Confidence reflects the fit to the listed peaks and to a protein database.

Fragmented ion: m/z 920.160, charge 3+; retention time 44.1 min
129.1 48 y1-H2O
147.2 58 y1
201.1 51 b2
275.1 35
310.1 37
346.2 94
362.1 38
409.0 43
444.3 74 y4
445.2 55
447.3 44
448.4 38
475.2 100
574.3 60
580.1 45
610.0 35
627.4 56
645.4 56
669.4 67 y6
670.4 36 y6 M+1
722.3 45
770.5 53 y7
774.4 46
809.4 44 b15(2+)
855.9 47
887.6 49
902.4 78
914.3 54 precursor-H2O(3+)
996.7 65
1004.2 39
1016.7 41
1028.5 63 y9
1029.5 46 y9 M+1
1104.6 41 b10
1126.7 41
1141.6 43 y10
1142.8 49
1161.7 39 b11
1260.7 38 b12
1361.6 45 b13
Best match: AEVVQHPETIGVTQQIEETPKPLSK
Probability correct: 99%
Modified residues: none | Formula: C121H200N32O41 | Theoretical neutral mass: 2757.4549 Da | From protein: RRM domain-containing protein (XELAEV_18015170mg, A0A974DHW3) | Measured neutral mass: 2757.458 Da

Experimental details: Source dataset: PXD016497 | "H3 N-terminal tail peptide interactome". The sample was obtained from Xenopus laevis. The sample was digested using trypsin. Instrument: Orbitrap Fusion, HCD. Expect fragment mass errors of up to 0.5 m/z.